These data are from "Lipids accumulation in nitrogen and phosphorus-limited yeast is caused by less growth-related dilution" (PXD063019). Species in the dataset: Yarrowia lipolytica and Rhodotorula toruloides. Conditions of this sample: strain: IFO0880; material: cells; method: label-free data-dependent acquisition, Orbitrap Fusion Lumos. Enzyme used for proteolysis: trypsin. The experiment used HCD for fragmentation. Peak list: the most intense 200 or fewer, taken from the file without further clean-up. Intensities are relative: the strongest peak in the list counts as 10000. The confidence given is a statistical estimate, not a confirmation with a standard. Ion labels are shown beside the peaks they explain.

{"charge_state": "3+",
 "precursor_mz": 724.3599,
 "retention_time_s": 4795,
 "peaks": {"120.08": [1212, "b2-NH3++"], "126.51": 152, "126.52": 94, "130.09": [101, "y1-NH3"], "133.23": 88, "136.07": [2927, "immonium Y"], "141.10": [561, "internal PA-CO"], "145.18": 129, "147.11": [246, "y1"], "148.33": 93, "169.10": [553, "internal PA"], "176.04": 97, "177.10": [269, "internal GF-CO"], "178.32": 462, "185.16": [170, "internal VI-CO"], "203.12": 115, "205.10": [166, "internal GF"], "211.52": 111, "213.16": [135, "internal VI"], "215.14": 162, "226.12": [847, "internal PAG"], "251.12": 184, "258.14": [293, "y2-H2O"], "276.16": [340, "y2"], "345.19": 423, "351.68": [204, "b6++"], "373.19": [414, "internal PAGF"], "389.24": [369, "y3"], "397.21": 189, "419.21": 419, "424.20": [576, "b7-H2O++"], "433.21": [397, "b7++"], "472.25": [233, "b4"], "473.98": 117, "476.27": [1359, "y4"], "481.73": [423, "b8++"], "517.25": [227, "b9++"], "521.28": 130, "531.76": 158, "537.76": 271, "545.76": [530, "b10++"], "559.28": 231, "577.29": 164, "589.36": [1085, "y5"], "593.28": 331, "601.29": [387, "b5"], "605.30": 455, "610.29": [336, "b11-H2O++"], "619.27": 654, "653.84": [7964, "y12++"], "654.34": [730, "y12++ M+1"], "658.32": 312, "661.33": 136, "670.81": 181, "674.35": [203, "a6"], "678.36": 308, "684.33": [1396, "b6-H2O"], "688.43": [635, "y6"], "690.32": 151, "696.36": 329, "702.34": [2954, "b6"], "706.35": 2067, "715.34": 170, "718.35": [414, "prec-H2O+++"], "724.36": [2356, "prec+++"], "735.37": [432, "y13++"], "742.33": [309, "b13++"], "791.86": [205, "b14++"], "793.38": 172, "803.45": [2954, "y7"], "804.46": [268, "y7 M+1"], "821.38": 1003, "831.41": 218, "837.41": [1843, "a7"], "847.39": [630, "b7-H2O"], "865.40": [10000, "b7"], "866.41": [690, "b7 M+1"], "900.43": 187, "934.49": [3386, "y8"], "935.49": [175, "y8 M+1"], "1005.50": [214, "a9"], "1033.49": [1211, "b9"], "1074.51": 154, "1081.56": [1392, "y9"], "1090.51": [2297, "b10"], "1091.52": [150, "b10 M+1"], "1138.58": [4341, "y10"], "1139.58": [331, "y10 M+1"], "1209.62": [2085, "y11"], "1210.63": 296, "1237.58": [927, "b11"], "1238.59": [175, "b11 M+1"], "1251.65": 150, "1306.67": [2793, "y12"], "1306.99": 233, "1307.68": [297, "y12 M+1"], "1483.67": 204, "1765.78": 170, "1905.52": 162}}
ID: VRTDETYPAGFMDVISIEK
Confidence: firm
Intensity explained: 85%
Backbone bonds with an ion: 15 of 18
Neutral mass: 2170.058 Da
Residues whose order the peaks leave open: V1-D4